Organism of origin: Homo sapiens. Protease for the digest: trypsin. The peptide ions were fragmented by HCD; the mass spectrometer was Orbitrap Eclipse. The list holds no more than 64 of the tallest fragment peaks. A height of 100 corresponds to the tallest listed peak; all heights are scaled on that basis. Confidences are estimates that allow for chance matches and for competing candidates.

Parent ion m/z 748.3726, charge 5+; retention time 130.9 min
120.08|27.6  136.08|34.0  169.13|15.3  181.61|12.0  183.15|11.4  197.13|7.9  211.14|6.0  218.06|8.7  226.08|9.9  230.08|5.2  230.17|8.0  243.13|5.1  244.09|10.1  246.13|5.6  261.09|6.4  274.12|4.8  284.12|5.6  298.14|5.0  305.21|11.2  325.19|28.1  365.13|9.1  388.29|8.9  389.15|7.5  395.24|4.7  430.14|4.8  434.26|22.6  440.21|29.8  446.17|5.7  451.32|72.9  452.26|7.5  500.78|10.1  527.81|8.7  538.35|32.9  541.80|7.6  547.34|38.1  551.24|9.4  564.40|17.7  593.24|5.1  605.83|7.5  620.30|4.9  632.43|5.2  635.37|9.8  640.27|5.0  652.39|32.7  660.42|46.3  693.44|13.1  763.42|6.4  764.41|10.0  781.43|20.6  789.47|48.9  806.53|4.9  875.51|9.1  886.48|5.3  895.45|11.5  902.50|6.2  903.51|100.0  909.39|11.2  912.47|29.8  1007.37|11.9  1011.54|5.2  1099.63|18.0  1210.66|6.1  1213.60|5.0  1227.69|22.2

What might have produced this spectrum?
(tmtpro)-ELLENPVQPINDMSYFGC(cam)LDSVMENSK(tmtpro), probability 0.99

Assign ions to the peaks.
[(120.08, "imm. F"), (136.08, "imm. Y"), (169.13, "int(PV-CO)"), (183.15, "int(PI-CO)"), (197.13, "int(PV)"), (211.14, "int(PI)"), (218.06, "int(GC(cam))"), (226.08, "int(EN-H2O)"), (230.08, "int(ND)"), (243.13, "int(LE)"), (244.09, "int(EN)"), (246.13, "int(C(cam)L-CO)"), (261.09, "int(ME)"), (274.12, "int(C(cam)L)"), (305.21, "tag ion"), (325.19, "int(PVQ)"), (365.13, "int(FGC(cam))"), (389.15, "int(C(cam)LD)"), (434.26, "b1"), (440.21, "int(ENPV)"), (446.17, "int(GC(cam)LD)"), (451.32, "y1"), (538.35, "y2"), (547.34, "b2"), (632.43, "a3"), (635.37, "y3-NH3"), (652.39, "y3"), (660.42, "b3"), (763.42, "y4-H2O"), (764.41, "y4-NH3"), (781.43, "y4"), (789.47, "b4"), (875.51, "a5"), (886.48, "b5-NH3"), (895.45, "y5-NH3"), (903.51, "b5"), (912.47, "y5"), (1011.54, "y6"), (1099.63, "b7"), (1210.66, "b8-NH3"), (1213.60, "y8"), (1227.69, "b8")]